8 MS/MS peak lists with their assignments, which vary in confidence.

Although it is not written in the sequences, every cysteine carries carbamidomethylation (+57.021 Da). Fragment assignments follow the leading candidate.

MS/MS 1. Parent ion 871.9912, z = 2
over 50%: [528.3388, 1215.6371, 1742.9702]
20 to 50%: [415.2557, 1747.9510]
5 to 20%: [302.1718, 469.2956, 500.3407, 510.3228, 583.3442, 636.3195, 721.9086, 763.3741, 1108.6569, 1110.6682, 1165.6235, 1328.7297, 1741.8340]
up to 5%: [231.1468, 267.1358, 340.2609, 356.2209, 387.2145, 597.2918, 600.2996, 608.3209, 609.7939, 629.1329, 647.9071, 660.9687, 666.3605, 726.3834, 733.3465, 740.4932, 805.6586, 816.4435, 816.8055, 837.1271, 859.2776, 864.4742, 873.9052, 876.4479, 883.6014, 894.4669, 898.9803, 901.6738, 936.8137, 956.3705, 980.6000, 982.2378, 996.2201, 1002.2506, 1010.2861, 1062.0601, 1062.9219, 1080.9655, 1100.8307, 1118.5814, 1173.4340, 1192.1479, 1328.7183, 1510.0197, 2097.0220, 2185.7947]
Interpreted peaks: y6 at 763.3741, y7 +L at 876.4479, y9 +EL at 1118.5814, y10 +P at 1215.6371, y10++ at 608.3209, y11 +L at 1328.7183, b2 +SK[+86.0368] at 302.1718, b3 +L at 415.2557, b4 +L at 528.3388, b8 at 980.6000, b9 +Q at 1108.6569, b4-H2O at 510.3228, a4 at 500.3407, precursor at 1742.9702
Assignment: SK[+86.0368]LLPELLQPYAER 80%

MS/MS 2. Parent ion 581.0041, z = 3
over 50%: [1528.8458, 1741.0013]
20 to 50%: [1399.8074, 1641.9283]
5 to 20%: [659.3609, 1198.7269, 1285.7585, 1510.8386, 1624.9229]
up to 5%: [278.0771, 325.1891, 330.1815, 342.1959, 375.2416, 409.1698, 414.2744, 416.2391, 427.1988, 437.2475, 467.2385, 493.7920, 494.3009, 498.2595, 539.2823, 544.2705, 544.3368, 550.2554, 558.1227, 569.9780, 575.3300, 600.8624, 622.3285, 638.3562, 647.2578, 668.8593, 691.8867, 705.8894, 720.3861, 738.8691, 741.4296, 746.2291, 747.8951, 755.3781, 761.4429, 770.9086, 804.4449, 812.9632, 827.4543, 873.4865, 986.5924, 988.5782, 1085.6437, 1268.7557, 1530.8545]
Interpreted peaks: y5 at 659.3609, y5++ at 330.1815, y6 +K[+86.0368] at 873.4865, y6++ at 437.2475, y7++ +L at 493.7920, y8 +V at 1085.6437, y9 +L at 1198.7269, y10 +S at 1285.7585, y11 +N at 1399.8074, y12 +E at 1528.8458, y13 +L at 1641.9283, b3 +VLE at 342.1959, y11-NH3++ at 691.8867, y12-H2O at 1510.8386, y13-NH3 at 1624.9229, y13-NH3++ at 812.9632, b6-H2O at 638.3562, precursor-NH3+++ at 575.3300, precursor at 1741.0013
Assignment: VLENSLVLK[+86.0368]FHTVR 90%
Explained intensity: 85% | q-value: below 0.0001 | Residues the ladder does not order: F10-R14

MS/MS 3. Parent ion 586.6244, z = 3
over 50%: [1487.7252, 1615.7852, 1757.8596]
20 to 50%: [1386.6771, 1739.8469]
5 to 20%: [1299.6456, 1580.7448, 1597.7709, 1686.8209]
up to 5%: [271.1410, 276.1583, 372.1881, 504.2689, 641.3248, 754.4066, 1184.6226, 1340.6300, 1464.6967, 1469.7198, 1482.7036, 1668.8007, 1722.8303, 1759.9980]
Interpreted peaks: y2 +EK at 276.1583, y4 +LD at 504.2689, y5 +H at 641.3248, y6 +I at 754.4066, y9 +SEK[+86.0368] at 1184.6226, y10 +D at 1299.6456, y11 +S at 1386.6771, y12 +T at 1487.7252, y13 +Q at 1615.7852, y14 +A at 1686.8209, b3 +AAQ at 271.1410, b4 +T at 372.1881, b13 at 1482.7036, y12-H2O at 1469.7198, y13-H2O at 1597.7709, y14-H2O at 1668.8007, b13-H2O at 1464.6967, precursor at 1757.8596
Assignment: AAQTSDSEK[+86.0368]IHLDEK 85%
Explained intensity: 82% | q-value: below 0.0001 | Protein match: Transaldolase (Taldo1, Q93092) | Residues the ladder does not order: S7-K9, L12-D13, E14-K15

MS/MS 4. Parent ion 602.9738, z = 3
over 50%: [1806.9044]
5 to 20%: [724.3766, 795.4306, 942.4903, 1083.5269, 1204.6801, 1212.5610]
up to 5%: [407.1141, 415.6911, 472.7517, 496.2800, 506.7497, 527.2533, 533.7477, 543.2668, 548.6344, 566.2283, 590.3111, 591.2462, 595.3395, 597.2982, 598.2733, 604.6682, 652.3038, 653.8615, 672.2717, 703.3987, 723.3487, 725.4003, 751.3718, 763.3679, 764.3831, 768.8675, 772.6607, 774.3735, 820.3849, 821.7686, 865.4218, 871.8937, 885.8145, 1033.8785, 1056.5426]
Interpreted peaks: y4 at 595.3395, y5 +E at 724.3766, y6 +A at 795.4306, y7 +F at 942.4903, y8 +N at 1056.5426, b6 at 652.3038, b7 +V at 751.3718, b8 +N at 865.4218, b9++ +F at 506.7497, b10 +A at 1083.5269, b11 +E at 1212.5610, b10-NH3++ at 533.7477, b11-NH3++ at 598.2733, precursor-NH3+++ at 597.2982, precursor at 1806.9044
Assignment: KHPDSSVNFAEFSK[+86.0368]K 40%

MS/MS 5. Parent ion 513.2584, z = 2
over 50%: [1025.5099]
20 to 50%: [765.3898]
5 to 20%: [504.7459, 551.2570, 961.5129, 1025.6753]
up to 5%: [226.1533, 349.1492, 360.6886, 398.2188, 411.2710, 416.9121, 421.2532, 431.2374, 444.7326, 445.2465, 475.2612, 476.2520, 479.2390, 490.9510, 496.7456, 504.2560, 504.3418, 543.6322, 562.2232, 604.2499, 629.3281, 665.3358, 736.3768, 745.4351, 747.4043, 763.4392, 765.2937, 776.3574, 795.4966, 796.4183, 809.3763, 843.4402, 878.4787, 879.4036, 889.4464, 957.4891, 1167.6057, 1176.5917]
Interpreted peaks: y4 at 551.2570, y5 +K[+86.0368] at 765.3898, y6 +I at 878.4787, b3 +M[+15.9949]IK[+86.0368] at 475.2612, b5 +NF at 736.3768, y6-NH3++ at 431.2374, precursor-H2O++ at 504.2560, precursor-NH3++ at 504.7459, precursor at 1025.5099, K[+86.0368]NF internal at 476.2520
Assignment: M[+15.9949]IK[+86.0368]NFDR 90%
Explained intensity: 66% | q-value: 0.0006 | Protein match: Eukaryotic translation initiation factor 5B (Eif5b, Q05D44) | Residues the ladder does not order: N4-F5, D6-R7

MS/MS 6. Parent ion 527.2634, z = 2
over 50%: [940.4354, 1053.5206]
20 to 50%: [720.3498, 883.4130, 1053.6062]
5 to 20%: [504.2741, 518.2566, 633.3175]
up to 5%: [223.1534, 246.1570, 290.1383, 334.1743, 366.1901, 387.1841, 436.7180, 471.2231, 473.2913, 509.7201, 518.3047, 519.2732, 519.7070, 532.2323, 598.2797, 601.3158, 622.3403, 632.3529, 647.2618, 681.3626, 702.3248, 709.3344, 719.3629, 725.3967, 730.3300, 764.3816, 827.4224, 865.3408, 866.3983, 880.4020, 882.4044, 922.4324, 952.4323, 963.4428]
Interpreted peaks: y3 +K[+86.0368]DR at 504.2741, y4 +E at 633.3175, y5 +S at 720.3498, y6 +Y at 883.4130, y7 +G at 940.4354, b3 +IGY at 334.1743, b6 +SEK[+86.0368] at 764.3816, y7-H2O at 922.4324, b5-H2O at 532.2323, precursor-H2O++ at 518.2566, precursor at 1053.5206
Assignment: IGYSEK[+86.0368]DR 90%
Explained intensity: 77% | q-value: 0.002 | Protein match: Sodium/potassium-transporting ATPase subunit beta-1 (Atp1b1, P14094) | Peptide ends: one end was not made by the enzyme | Residues the ladder does not order: D7-R8

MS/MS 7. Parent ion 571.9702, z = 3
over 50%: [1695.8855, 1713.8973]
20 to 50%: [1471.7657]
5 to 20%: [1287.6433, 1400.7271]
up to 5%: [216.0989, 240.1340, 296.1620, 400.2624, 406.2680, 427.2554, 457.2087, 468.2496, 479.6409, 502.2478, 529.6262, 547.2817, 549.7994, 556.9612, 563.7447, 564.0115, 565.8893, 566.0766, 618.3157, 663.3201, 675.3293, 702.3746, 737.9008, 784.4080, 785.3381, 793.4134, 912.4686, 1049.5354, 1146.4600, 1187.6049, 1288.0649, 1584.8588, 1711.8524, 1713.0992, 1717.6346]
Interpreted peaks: y8 at 1049.5354, y10 +TH at 1287.6433, y11 +I at 1400.7271, y12 +A at 1471.7657, y13 +I at 1584.8588, b4 at 427.2554, b3-H2O at 296.1620, b9-NH3++ at 549.7994, precursor at 1713.8973
Assignment: EIAITHHVK[+86.0368]EGHEK 75%; alternatively EIAITHHVKEGHEK[+86.0368] 10%
Protein match: Ribosomal protein S6 kinase alpha-3 (Rps6ka3, P18654)

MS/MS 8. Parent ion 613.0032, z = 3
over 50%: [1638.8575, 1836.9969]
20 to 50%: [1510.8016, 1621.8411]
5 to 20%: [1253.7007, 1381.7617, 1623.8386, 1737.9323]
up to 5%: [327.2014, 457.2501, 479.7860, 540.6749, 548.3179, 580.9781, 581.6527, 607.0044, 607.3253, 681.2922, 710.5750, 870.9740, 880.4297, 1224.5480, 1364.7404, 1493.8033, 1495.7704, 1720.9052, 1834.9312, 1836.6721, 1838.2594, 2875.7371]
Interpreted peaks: y7++ at 479.7860, y8++ +H at 548.3179, y10 +GT at 1253.7007, y11 +Q at 1381.7617, y12 +E at 1510.8016, y13 +Q at 1638.8575, y14 +V at 1737.9323, b3 +VVQ at 327.2014, y11-NH3 at 1364.7404, y13-NH3 at 1621.8411, y14-NH3 at 1720.9052, precursor-H2O+++ at 607.0044, precursor-NH3+++ at 607.3253, precursor at 1836.9969
Assignment: VVQEQGTHPK[+86.0368]FQKPK 45%; alternatively VVQEQGTHPKFQK[+86.0368]PK 40%
Protein match: Myosin-9 (Myh9, Q8VDD5)

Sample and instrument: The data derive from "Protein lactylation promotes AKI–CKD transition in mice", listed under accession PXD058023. organism=Mus musculus. Protein digestion was performed with trypsin. Instrument for these spectra: timsTOF Pro. These are deconvoluted peaks, so an ion of higher charge, the precursor included, can appear at its 1+ m/z.